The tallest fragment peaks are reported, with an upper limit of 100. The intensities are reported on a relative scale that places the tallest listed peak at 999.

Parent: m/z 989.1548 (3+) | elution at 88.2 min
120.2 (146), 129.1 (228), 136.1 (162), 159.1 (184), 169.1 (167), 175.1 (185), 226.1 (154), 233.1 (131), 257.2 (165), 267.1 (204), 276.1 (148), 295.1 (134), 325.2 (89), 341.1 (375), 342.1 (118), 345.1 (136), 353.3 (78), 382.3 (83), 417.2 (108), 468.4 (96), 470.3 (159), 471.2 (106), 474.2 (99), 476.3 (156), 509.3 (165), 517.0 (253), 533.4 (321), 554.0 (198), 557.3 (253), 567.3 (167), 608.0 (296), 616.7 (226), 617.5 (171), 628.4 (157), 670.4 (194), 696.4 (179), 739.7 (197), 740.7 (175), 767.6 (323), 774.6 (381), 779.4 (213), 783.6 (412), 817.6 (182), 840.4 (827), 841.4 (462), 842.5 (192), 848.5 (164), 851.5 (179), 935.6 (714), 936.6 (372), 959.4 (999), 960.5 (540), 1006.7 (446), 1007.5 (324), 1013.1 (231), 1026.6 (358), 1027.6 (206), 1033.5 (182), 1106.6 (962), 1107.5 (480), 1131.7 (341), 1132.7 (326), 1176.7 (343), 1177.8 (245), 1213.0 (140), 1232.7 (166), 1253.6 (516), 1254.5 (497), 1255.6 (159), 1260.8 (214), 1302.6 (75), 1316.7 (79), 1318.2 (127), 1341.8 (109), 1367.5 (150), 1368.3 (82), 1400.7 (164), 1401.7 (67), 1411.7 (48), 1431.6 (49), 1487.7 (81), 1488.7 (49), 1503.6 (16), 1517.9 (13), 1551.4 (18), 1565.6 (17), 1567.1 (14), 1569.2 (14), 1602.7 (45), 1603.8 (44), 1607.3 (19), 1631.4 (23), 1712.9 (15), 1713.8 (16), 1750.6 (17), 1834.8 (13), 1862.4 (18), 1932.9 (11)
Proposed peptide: AGGVGGLRVPAPVTMDSFFFGCELSGHTR, probability 99%
Elemental formula: C131H201N37O38S2
Error: +1.7 ppm
Bond coverage: 17 of 28
Annotation: immonium F (120.2); b(2)+ (129.1); y(1)+ (175.1); b(4)-H2O+ (267.1); y(2)+ (276.1); b(11)++ (468.4); y(4)+ (470.3); b(12)++ (517.0); y(10)++ (554.0); y(5)+ (557.3); b(14)-H2O++ (608.0); y(6)+ (670.4); b(9)+ (767.6); b(17)-H2O++ (774.6); b(17)++ (783.6); b(11)+ (935.6); b(11)+ isotope (936.6); y(9)+ (959.4); y(9)+ isotope (960.5); y(10)+ (1106.6); y(10)+ isotope (1107.5); b(13)+ (1131.7); b(14)+ (1232.7); y(11)+ (1253.6); y(11)+ isotope (1254.5); y(12)+ (1400.7); y(12)+ isotope (1401.7); y(13)+ (1487.7); y(13)+ isotope (1488.7); y(14)+ (1602.7); y(14)+ isotope (1603.8); b(18)+ (1712.9); b(18)+ isotope (1713.8); y(16)+ (1834.8)

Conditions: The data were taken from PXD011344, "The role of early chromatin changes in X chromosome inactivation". This one is from Mus musculus. Recorded for this sample: strain: TX1072 female embryonic stem cell line or derived clone; material: embryonic stem cell nuclear extract; extract: anti-FLAG immunoprecipitation, on-bead digest. Digestion protease: trypsin. How were the spectra acquired? On Orbitrap Fusion, using HCD. Fragments were measured at unit resolution, so match them within 0.5 m/z.